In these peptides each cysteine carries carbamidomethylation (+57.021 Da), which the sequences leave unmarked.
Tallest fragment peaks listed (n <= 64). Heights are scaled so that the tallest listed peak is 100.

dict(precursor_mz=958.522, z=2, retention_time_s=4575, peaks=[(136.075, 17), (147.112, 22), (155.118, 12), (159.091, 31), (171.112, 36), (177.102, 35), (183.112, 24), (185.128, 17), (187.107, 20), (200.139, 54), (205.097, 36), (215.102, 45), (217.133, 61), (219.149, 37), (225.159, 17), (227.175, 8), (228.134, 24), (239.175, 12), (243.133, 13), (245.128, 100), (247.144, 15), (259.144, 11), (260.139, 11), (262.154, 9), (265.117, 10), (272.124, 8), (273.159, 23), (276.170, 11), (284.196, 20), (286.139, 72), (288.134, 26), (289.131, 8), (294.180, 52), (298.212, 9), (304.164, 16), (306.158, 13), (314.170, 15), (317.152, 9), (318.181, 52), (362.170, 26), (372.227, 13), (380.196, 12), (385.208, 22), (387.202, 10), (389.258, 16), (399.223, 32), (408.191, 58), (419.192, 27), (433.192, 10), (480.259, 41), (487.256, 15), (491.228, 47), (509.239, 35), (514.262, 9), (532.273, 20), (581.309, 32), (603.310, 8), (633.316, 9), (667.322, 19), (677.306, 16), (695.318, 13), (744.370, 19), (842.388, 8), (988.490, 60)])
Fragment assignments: 136.075 = imm Y; 147.112 = y1; 159.091 = imm W; 171.112 = b2; 276.170 = y2-18; 284.196 = int. VAL; 286.139 = int. DVA; 294.180 = y2; 298.212 = int. ALI; 304.164 = int. GFV; 314.170 = int. VDV; 318.181 = b3; 362.170 = int. FVD; 385.208 = int. VDVA; 399.223 = int. DVAL; 408.191 = int. PFY; 419.192 = int. GFVD; 480.259 = y3; 509.239 = int. PFYT; 514.262 = b5-18; 532.273 = b5; 581.309 = y4; 695.318 = int. PFYTW; 744.370 = y5; 842.388 = int. PFYTWF; 988.490 = y7
Best candidate: LGFVDVALIPFYTWFK
Certainty: 99%
Modified residues: none
Monoisotopic mass: 1915.0284 Da
Matched intensity: 47%
Cleavages seen: 9 of 15
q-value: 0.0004
Precursor neutral mass: 1915.029 Da

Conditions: Protease for the digest: trypsin. Fragmented using HCD.